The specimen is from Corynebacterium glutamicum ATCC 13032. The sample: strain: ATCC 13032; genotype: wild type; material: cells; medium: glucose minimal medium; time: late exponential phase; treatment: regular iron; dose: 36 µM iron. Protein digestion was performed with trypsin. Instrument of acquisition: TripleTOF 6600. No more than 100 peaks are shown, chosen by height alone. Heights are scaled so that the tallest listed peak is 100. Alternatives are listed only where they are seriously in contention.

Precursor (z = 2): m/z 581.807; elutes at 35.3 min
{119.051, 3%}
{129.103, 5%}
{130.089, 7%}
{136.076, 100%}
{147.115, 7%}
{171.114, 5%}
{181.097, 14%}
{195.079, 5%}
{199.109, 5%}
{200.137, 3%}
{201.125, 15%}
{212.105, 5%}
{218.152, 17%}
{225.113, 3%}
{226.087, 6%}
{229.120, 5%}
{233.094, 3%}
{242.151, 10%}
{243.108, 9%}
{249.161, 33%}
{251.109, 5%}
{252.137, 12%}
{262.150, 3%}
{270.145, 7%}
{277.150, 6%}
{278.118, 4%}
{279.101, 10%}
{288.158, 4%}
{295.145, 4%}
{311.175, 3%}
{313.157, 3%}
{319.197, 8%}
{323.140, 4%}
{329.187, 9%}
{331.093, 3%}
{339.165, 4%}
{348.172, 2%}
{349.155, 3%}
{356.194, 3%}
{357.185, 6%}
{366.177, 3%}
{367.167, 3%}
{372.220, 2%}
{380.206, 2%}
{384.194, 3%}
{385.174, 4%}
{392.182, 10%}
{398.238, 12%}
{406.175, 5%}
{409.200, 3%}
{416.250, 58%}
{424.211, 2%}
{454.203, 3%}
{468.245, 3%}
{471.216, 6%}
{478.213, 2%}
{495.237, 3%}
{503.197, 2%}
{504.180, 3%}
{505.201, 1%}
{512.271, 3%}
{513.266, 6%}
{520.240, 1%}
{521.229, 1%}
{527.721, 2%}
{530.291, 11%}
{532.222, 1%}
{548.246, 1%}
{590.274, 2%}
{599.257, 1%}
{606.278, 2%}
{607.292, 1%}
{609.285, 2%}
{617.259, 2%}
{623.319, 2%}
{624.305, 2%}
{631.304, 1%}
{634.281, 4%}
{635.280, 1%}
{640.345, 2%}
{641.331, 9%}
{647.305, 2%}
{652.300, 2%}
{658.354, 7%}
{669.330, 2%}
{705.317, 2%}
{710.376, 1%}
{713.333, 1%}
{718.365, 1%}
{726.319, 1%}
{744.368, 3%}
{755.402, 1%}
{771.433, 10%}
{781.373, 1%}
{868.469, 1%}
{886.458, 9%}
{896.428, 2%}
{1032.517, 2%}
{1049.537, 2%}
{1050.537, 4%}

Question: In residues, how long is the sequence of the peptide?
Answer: 10 residues.

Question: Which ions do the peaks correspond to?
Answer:
147.115,y1+
218.152,y2+
319.197,y3+
416.250,y4+
530.291,y5+
658.354,y6+
771.433,y7+
886.458,y8+
1049.537,y9+
277.150,b2+
392.182,b3+
129.103,y1-H2O+
200.137,y2-H2O+
201.125,y2-NH3+
398.238,y4-H2O+
513.266,y5-NH3+
640.345,y6-H2O+
641.331,y6-NH3+
868.469,y8-H2O+
1032.517,y9-NH3+
249.161,a2+
171.114,int PT-CO
181.097,int PT-H2O
199.109,int PT
212.105,int NP
229.120,int DL
242.151,int LQ
243.108,int QN
252.137,int PTA-H2O
270.145,int PTA
356.194,int LQN
471.216,int DLQN
520.240,int YDLQ
136.076,immonium Y

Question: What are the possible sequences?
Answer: IYDLQNPTAK - 99%

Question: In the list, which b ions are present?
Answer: b2 and b3.

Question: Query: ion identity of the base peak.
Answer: The identity of the m/z 136.076 peak is immonium Y: the immonium ion of tyrosine.

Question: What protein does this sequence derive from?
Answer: Tryptophan--tRNA ligase (trpS, Q8NSJ4), residues 198 to 207.